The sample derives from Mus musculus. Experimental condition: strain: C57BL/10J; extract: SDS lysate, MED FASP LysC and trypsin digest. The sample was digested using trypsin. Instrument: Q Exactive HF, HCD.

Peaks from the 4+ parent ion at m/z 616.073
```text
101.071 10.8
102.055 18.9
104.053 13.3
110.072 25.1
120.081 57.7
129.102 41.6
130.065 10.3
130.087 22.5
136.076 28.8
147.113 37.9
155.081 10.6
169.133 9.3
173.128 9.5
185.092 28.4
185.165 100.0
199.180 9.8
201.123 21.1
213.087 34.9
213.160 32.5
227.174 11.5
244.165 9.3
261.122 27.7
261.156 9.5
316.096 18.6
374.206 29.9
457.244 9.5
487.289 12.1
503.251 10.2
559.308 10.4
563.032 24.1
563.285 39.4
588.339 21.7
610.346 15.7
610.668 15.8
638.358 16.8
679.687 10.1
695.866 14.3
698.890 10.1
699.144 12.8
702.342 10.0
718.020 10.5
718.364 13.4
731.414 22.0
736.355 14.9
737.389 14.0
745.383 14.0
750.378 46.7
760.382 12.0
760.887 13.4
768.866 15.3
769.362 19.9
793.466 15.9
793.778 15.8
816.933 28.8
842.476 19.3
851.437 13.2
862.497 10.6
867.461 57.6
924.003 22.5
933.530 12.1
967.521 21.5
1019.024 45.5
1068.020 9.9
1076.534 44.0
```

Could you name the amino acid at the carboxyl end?
Lysine (K)

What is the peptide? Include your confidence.
VIPDCSLTLEDFVRYRHQAAK
Conf.: high, 99%

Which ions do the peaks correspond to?
147.113 -> y1 | 638.358 -> y10^2+ | 695.866 -> y11^2+ | 816.933 -> y13^2+ | 867.461 -> y14^2+ | 924.003 -> y15^2+ | 967.521 -> y16^2+ | 1019.024 -> y17^2+ | 679.687 -> y17^3+ | 1076.534 -> y18^2+ | 718.020 -> y18^3+ | 750.378 -> y19^3+ | 563.032 -> y19^4+ | 213.160 -> b2 | 129.102 -> y1-H2O | 130.087 -> y1-NH3 | 201.123 -> y2-NH3 | 1068.020 -> y18-NH3^2+ | 185.165 -> a2 | 185.092 -> internal-PD-CO | 213.087 -> internal-PD | 316.096 -> internal-PDC | 101.071 -> Q immonium | 102.055 -> E immonium | 110.072 -> H immonium | 120.081 -> F immonium | 136.076 -> Y immonium | 563.285 -> y19^4+ isotope